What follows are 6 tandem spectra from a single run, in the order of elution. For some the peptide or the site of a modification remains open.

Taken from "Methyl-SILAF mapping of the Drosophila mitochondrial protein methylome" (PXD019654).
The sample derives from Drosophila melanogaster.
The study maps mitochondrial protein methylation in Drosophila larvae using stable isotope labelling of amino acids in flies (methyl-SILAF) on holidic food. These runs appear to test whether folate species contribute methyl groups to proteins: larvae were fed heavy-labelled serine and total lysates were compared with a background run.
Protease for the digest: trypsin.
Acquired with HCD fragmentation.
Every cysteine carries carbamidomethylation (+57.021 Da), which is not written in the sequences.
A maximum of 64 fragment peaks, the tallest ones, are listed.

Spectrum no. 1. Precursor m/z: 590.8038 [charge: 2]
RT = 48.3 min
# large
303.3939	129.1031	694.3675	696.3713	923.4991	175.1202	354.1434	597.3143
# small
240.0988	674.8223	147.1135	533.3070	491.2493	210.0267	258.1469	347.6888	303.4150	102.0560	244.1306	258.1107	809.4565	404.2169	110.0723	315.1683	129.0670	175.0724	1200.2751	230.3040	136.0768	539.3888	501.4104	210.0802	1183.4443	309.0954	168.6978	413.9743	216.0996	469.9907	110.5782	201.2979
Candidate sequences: {"EQNLYETKR": 0.95}
Elemental formula: C50H81N15O18; Calculated monoisotopic mass: 1179.5884 Da; Taxon: Drosophila melanogaster; Neutral mass: 1179.593 Da
Peak annotations:
175.1202 → y1
533.3070 → y4
696.3713 → y5
809.4565 → y6
923.4991 → y7
258.1107 → b2
240.0988 → b2-H2O
354.1434 → b3-H2O
102.0560 → a1
136.0768 → imm Y

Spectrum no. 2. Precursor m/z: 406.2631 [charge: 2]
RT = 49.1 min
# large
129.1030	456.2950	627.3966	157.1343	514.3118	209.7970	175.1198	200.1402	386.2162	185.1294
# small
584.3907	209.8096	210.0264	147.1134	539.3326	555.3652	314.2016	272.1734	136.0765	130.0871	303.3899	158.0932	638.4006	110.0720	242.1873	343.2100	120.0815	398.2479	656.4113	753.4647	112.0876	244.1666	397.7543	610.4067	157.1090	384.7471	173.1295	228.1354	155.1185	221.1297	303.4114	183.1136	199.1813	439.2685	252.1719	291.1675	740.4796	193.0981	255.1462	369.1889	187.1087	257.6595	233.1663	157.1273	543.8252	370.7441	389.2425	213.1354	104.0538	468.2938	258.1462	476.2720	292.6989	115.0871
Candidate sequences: {"ALLKNPR": 0.95}
Elemental formula: C36H66N12O9; Calculated monoisotopic mass: 810.5076 Da; Neutral mass: 810.512 Da
Peak annotations:
175.1198 → y1
272.1734 → y2
386.2162 → y3
514.3118 → y4
257.6595 → y4(2+)
627.3966 → y5
314.2016 → y5(2+)
740.4796 → y6
370.7441 → y6(2+)
185.1294 → b2
157.1090 → y1-H2O
158.0932 → y1-NH3
255.1462 → y2-NH3
369.1889 → y3-NH3
157.1343 → a2
112.0876 → imm R-NH3
Likely also present: RTPLAVR (2+), giving b4 468.2938, b5 539.3326, y5 555.3652, b6 638.4006, y6 656.4113

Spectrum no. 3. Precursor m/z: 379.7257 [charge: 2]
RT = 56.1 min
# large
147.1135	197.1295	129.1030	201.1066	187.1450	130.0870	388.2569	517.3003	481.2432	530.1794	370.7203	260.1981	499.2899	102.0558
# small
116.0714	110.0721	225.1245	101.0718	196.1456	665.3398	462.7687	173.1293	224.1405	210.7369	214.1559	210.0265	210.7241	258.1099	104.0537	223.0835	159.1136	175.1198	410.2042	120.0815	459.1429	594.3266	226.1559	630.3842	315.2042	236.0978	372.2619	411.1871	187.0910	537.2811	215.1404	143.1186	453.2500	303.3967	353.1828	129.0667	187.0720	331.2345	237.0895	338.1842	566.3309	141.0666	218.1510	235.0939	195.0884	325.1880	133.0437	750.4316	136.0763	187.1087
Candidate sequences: {"QLEGALK": 0.98}
Elemental formula: C33H59N9O11; Calculated monoisotopic mass: 757.4334 Da; Neutral mass: 757.437 Da
Peak annotations:
147.1135 → y1
260.1981 → y2
331.2345 → y3
388.2569 → y4
517.3003 → y5
630.3842 → y6
129.1030 → y1-H2O
130.0870 → y1-NH3
499.2899 → y5-H2O
224.1405 → b2-H2O
225.1245 → b2-NH3
353.1828 → b3-H2O
410.2042 → b4-H2O
411.1871 → b4-NH3
481.2432 → b5-H2O
594.3266 → b6-H2O
101.0718 → a1
214.1559 → a2
370.7203 → parent-H2O(2+)
258.1099 → int. EGA
102.0558 → imm E

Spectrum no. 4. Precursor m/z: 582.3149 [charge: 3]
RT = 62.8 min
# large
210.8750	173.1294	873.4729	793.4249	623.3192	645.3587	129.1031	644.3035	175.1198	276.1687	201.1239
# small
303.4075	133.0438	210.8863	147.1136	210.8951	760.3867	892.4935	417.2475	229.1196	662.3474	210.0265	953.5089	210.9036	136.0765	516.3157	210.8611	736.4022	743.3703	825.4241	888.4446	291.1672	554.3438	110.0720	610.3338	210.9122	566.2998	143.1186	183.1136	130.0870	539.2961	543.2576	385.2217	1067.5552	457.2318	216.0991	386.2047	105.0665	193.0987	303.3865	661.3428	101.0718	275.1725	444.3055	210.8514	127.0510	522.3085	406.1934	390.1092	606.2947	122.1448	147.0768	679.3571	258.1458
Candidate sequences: unassigned
Neutral mass: 1743.923 Da
Several fragments fit a peptide of similar m/z: SICGGDSGGPLVTHDGSK (3+), giving y1 147.1136, b2 201.1239, y3 291.1672, y4 406.1934, y6 644.3035, y7 743.3703, y9 953.5089, y11 1067.5552

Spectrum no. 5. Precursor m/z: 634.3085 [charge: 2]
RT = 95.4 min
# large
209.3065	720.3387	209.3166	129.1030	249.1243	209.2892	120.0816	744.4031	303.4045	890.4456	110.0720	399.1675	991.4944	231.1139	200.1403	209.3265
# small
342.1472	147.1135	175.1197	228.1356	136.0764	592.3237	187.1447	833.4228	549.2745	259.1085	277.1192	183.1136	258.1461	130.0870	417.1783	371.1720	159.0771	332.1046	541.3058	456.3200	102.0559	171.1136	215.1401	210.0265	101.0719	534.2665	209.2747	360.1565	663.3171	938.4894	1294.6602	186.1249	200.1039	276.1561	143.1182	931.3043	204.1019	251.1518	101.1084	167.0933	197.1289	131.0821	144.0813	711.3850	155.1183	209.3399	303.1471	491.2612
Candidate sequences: none found
Neutral mass: 1266.602 Da

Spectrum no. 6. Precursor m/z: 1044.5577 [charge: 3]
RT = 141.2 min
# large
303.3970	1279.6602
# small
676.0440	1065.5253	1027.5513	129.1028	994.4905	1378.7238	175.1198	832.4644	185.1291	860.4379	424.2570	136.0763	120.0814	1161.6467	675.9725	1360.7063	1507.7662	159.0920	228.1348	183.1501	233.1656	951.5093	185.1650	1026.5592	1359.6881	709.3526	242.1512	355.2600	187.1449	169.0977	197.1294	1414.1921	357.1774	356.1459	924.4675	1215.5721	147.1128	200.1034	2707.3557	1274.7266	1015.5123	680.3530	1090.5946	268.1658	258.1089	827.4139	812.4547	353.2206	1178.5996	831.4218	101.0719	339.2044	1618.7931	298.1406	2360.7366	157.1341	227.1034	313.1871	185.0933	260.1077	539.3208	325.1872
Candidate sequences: no peptide assigned
Neutral mass: 3130.651 Da